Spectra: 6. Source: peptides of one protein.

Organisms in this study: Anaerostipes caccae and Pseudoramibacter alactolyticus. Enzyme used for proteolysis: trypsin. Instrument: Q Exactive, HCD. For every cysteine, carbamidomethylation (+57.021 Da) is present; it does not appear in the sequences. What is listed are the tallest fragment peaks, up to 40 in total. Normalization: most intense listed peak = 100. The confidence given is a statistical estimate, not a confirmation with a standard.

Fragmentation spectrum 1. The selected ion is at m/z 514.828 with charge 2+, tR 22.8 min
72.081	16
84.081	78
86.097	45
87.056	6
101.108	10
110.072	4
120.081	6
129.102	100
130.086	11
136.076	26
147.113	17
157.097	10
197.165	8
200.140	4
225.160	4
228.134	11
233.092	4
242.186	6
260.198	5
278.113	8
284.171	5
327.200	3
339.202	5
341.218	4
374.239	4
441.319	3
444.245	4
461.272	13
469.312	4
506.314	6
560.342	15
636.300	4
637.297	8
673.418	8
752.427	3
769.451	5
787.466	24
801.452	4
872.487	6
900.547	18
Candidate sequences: {"KLNIVSNLK": "99%"}
Fragment matches:
immonium V	72.081
immonium K-17	84.081
immonium L/I	86.097
immonium N	87.056
a1	101.108
y1-18	129.102
y1-17	130.086
y1	147.113
internal LN-28	200.140
b2-17	225.160
internal LN	228.134
b2	242.186
y2	260.198
internal NIV	327.200
b3-17	339.202
internal LNI	341.218
y3	374.239
a4	441.319
y4-17	444.245
y4	461.272
b4	469.312
precursor-17^2	506.314
y5	560.342
y6	673.418
b7-17	752.427
b7	769.451
y7	787.466
y8	900.547

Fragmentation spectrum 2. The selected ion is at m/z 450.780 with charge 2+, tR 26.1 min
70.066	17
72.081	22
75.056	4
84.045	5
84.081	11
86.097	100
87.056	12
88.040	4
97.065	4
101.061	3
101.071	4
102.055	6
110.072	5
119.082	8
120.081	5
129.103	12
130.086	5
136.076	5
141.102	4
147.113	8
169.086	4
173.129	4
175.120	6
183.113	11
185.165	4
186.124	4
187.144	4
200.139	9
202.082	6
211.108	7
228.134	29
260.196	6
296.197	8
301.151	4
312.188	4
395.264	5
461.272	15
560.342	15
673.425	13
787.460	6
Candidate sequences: {"LNIVSNLK": "99%"}
Fragment matches:
immonium V	72.081
immonium K-17	84.081
immonium L/I	86.097
immonium N	87.056
y1-18	129.103
y1-17	130.086
y1	147.113
a2	200.139
internal SN	202.082
b2-17	211.108
b2	228.134
y2	260.196
internal VSN	301.151
y4	461.272
y5	560.342
y6	673.425

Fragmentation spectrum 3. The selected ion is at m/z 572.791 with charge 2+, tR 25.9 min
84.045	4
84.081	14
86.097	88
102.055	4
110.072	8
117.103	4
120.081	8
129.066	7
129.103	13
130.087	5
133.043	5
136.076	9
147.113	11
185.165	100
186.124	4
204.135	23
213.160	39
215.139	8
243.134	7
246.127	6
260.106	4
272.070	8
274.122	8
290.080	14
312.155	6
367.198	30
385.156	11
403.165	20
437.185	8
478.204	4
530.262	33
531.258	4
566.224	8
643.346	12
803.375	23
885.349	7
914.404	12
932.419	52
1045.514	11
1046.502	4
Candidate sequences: {"VLECIYYGK": "99%"}
Fragment matches:
immonium E-18	84.045
immonium K-17	84.081
immonium L/I	86.097
immonium E	102.055
y1-18	129.103
y1-17	130.087
immonium C(cam)	133.043
immonium Y	136.076
y1	147.113
a2	185.165
y2-18	186.124
y2	204.135
b2	213.160
internal LE-28	215.139
internal LE	243.134
internal CI-28	246.127
internal EC-18	272.070
internal CI	274.122
internal EC	290.080
y3	367.198
internal LEC-18	385.156
internal LEC	403.165
internal CIY	437.185
y4	530.262
internal ECIY	566.224
y5	643.346
y6	803.375
y7-18	914.404
y7	932.419

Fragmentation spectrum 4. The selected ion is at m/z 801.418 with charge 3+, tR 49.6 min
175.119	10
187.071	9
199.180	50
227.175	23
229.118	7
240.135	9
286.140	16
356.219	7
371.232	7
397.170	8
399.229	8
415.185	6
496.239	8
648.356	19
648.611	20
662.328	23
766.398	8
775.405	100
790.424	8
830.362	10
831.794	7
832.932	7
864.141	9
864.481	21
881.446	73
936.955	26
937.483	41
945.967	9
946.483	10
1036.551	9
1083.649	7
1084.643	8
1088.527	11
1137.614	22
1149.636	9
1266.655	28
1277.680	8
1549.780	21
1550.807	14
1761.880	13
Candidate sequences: {"LIEGVEPDPSVETVFKGAEVMR": "99%"}
Fragment matches:
y1	175.119
internal EG	187.071
a2	199.180
b2	227.175
internal VE	229.118
internal EGV	286.140
b3	356.219
internal PDPS	397.170
internal EGVE	415.185
internal PDPSV	496.239
y6	662.328
y14-18^2	766.398
y14^2	775.405
y7	790.424
y15^2	832.932
y16^2	881.446
y17-18^2	936.955
y8	937.483
y17^2	945.967
y9	1036.551
y20^2	1088.527
y10	1137.614
y11	1266.655
y14	1549.780
y16	1761.880

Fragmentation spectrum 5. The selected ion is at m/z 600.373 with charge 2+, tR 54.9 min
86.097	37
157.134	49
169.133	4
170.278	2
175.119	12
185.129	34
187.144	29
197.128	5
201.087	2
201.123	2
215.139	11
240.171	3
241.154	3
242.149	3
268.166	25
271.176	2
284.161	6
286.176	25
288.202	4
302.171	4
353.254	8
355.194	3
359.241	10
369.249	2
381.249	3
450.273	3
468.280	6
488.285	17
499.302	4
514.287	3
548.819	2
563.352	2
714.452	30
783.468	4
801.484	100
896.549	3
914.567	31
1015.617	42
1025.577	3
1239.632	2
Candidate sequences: {"ALTLSLIEAIR": "99%"}
Fragment matches:
immonium L/I	86.097
a2	157.134
y1	175.119
b2	185.129
internal LT-28	187.144
internal LT-18	197.128
internal EA	201.087
internal LS	201.123
internal LT	215.139
b3-18	268.166
y2-17	271.176
internal TLS-18	284.161
b3	286.176
y2	288.202
internal TLS	302.171
y3	359.241
b4-18	381.249
b5-18	468.280
y4	488.285
y9-18^2	499.302
y6	714.452
y7-18	783.468
y7	801.484
y8-18	896.549
y8	914.567
y9	1015.617

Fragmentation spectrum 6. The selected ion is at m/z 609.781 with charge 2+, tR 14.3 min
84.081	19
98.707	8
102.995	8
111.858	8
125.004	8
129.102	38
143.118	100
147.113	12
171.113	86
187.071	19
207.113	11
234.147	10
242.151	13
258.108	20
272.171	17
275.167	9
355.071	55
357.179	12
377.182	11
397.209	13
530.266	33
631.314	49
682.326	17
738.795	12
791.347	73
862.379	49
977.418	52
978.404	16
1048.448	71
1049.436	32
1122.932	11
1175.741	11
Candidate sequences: {"AVADACTGSNPR": "99%"}
Fragment matches:
a2	143.118
b2	171.113
internal AD	187.071
b3	242.151
internal ADA	258.108
y2	272.171
b4	357.179
y5	530.266
y6	631.314
y7	791.347
y8	862.379
y9	977.418
y10	1048.448

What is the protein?
NADPH-dependent butanol dehydrogenase (adh, B0ME48, Anaerostipes caccae).

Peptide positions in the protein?
LIEGVEPDPSVETVFKGAEVMR (59-80), ALTLSLIEAIR (315-325), KLNIVSNLK (330-338), LNIVSNLK (331-338), AVADACTGSNPR (358-369), VLECIYYGK (379-387).

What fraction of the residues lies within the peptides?
63/391 residues (16%).